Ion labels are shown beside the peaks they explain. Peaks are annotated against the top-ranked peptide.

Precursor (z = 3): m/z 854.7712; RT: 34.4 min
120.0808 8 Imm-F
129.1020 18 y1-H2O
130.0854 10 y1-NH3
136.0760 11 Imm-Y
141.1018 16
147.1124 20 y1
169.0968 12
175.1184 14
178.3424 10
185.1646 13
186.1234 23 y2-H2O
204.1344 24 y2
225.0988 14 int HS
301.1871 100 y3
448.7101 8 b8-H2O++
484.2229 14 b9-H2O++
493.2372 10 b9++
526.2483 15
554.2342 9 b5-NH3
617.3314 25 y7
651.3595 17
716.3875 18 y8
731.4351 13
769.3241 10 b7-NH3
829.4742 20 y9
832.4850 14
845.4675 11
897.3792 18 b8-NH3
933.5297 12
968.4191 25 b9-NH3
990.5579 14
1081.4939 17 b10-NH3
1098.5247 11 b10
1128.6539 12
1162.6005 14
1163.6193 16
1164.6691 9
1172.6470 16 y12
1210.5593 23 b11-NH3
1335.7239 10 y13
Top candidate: QGTFHSQQALEYGTK[Carbamidomethyl]LVGGTTPGK (confidence 0.40); alternatively none of these (confidence 0.60)

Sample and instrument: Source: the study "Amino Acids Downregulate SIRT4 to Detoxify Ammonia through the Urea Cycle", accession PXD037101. The sample is from Mus musculus. Protein digestion was performed with trypsin. How were the spectra acquired? On Orbitrap Fusion Lumos, using HCD.